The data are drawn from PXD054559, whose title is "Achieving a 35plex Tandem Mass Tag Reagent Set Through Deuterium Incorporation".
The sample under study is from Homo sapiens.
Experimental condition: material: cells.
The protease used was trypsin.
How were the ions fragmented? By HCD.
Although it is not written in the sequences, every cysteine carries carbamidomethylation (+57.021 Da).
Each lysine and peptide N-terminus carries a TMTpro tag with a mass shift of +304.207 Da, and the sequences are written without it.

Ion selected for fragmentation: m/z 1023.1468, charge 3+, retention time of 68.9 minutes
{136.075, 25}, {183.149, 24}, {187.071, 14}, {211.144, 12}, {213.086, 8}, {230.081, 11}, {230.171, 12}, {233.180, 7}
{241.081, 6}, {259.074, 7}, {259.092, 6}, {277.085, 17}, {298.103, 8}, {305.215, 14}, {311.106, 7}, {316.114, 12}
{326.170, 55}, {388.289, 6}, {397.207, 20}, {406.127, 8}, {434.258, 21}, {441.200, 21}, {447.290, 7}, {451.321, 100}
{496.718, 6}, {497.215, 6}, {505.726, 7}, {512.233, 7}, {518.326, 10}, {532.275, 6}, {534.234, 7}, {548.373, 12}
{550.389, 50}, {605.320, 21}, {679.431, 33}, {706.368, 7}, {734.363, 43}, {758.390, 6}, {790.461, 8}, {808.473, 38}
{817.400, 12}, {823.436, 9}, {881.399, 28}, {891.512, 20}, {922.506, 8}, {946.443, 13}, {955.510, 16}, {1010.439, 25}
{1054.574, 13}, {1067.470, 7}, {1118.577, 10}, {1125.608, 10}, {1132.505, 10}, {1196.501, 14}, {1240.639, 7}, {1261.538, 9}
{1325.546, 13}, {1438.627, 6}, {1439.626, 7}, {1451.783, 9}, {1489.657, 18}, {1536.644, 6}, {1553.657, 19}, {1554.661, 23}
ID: EGNEM(ox)EGEELDPLDAYM(ox)EEVK (0.99)
Mods: oxidation on M5 and oxidation on M17
Molecular formula: C117[13C]14H205N25[15N]4O50S2
Monoisotopic mass: 3066.4183 Da
Share of listed intensity explained: 86%
Cleavages seen: 16 of 20
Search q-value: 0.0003
From protein: Probable ATP-dependent RNA helicase DDX46 (DDX46, Q7L014)
Taxon: Homo sapiens
Precursor neutral mass: 3066.419 Da
What each peak is: 136.075 [Imm-Y] | 183.149 [internal PL-CO] | 187.071 [internal EG] | 211.144 [internal PL] | 213.086 [internal DP] | 241.081 [internal EE-H2O] | 259.074 [internal EM(ox)-H2O] | 259.092 [internal EE] | 277.085 [internal EM(ox)] | 298.103 [internal EGE-H2O] | 305.215 [cleaved tag] | 311.106 [internal YM(ox)] | 316.114 [internal EGE] | 326.170 [internal LDP] | 397.207 [internal PLDA] | 406.127 [internal EM(ox)E] | 434.258 [b1] | 441.200 [internal DPLD] | 451.321 [y1] | 550.389 [y2] | 605.320 [b3] | 679.431 [y3] | 706.368 [a4] | 734.363 [b4] | 790.461 [y4-H2O] | 808.473 [y4] | 817.400 [b5-CH4SO] | 881.399 [b5] | 891.512 [y5-CH4SO] | 946.443 [b6-CH4SO] | 955.510 [y5] | 1010.439 [b6] | 1054.574 [y6-CH4SO] | 1067.470 [b7] | 1118.577 [y6] | 1125.608 [y7-CH4SO] | 1132.505 [b8-CH4SO] | 1196.501 [b8] | 1240.639 [y8-CH4SO] | 1325.546 [b9] | 1438.627 [b10] | 1439.626 [b10 isotope] | 1489.657 [b11-CH4SO] | 1536.644 [b11-NH3] | 1553.657 [b11] | 1554.661 [b11 isotope]